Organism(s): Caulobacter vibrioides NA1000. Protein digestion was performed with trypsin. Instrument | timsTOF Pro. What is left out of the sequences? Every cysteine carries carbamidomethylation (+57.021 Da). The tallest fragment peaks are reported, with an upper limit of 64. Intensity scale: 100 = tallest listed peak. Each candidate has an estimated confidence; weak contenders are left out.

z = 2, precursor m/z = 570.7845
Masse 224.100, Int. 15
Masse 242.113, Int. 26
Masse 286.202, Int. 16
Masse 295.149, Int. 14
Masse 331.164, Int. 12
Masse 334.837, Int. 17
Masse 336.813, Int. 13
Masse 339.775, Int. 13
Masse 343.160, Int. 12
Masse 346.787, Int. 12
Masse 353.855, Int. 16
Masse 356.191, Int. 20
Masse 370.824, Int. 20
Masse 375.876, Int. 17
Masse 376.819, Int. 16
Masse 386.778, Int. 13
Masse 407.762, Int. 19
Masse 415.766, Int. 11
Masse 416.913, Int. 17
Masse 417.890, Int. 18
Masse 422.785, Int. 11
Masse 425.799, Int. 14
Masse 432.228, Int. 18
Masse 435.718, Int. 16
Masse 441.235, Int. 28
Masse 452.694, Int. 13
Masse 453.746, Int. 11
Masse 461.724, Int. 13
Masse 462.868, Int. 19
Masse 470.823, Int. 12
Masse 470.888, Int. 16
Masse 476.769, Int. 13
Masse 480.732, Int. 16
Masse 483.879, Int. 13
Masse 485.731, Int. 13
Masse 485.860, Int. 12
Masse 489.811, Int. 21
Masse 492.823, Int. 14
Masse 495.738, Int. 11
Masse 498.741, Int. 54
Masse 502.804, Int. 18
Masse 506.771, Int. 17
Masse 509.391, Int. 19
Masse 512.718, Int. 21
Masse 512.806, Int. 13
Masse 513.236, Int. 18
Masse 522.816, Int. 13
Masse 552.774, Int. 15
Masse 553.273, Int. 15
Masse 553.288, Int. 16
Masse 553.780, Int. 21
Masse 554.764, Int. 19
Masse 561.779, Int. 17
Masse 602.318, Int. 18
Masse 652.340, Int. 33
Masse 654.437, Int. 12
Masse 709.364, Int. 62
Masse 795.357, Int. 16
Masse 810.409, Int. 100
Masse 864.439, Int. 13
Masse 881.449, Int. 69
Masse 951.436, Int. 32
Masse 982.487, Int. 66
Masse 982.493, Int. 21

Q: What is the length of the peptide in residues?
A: Residues: 11.

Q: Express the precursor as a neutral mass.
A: Computed: 1139.554 Da. Method: (m/z − 1.00728) × 2.

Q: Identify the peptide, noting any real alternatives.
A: GTTATGADYKR (99%)

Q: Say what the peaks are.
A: 652.340 = y5, 709.364 = y6, 810.409 = y7, 881.449 = y8, 441.235 = y8^2, 982.493 = y9, 331.164 = b4, 432.228 = y8-H2O^2, 242.113 = b3-H2O, 561.779 = precursor-H2O^2

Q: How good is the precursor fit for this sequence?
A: By calculation the m/z is 570.7858, which means an error of -2.3 ppm.

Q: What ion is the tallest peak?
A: m/z 810.409 = y7; the last 7 residues (TGADYKR), charge 1+.

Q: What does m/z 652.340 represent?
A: m/z 652.340 is y5: the last 5 residues (ADYKR), charge 1+.